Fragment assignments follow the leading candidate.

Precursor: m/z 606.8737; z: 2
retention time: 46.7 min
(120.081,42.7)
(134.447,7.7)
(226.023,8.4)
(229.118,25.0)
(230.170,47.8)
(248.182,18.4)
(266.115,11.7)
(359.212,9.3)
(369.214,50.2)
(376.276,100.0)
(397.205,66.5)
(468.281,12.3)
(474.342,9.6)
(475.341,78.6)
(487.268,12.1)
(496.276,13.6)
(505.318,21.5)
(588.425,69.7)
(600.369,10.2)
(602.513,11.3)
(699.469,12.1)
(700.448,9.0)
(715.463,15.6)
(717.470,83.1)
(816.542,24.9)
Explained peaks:
* 376.276 = y1
* 717.470 = y4
* 816.542 = y5
* 229.118 = b2
* 397.205 = b4
* 496.276 = b5
* 699.469 = y4-H2O
* 700.448 = y4-NH3
* 369.214 = a4
* 468.281 = a5
* 230.170 = intact tag
Putative peptide: DIAPVLDLK[TMT6plex] (probable)
Modifications: a TMT 6/10/11-plex tag on K9
Molecular formula: C53[13C]4H98N11[15N]O16
Calculated mass: 1211.7328 Da
Error: +0.0 ppm
Share of listed intensity explained: 58%
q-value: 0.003
From protein: LINE-1 type transposase domain-containing protein 1 (L1TD1, Q5T7N2)
Residues: 36-44
Observed mass: 1211.733 Da
Residues whose order the peaks leave open: D1-I2, A3-P4, L6-L8

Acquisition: The biological material was derived from Homo sapiens. The sample: material: vitreous humor. Digestion was done with trypsin. The fragmentation method was HCD, and the measurements were made on Orbitrap Exploris 480.